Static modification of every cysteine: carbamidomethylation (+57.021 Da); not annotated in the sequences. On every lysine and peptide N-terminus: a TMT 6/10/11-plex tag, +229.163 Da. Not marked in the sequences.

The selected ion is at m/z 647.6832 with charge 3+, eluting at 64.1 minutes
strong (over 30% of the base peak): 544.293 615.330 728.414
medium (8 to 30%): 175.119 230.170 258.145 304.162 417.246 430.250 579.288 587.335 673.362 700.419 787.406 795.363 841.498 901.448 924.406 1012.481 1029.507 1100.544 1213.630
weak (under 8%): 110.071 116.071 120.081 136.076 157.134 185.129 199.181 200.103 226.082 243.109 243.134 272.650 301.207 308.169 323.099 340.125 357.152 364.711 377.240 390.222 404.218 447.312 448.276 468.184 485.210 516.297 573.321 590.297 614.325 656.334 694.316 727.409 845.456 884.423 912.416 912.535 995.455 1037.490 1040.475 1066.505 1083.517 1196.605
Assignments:
b_4 615.330
b_5 728.414
b_3 544.293
y_7 901.448
y_9 1100.544
y_1 175.119
y_8 1029.507
a_4 587.335
b_6 841.498
y_6 787.406
y_8-17 1012.481
y_2 304.162
a_5 700.419
y_10 1213.630
y_3 417.246
tag ion 230.170
y_5 673.362
b_2 430.250
y_9-17 1083.517
b_7 912.535
y_7-17 884.423
int AQ 200.103
int QNN 357.152
int AL 185.129
y_5-17 656.334
y_10-17 1196.605
b_1 301.207
int QN 243.109
int AL-28 157.134
int LE 243.134
int QNNQ 485.210
a_3 516.297
Suggested sequence: AENALLAQNNQQLER
Estimated confidence: confident, 99%
PTMs: only the fixed ones | Formula: C78[13C]4H138N25[15N]O28 | Precursor mass error: -0.0 ppm | Intensity explained: 78% | Cleavages seen: 13 of 14 | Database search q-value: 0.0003 | Precursor neutral mass: 1940.028 Da

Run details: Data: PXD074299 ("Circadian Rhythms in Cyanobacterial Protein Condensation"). Biological source: Synechococcus elongatus PCC 7942 = FACHB-805. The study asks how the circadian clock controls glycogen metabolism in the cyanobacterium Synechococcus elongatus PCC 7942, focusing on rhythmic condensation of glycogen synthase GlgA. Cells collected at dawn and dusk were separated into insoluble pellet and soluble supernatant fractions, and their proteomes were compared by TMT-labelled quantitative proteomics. The protease used was trypsin. Tandem mass spectra were obtained on Orbitrap Fusion Lumos by means of HCD fragmentation.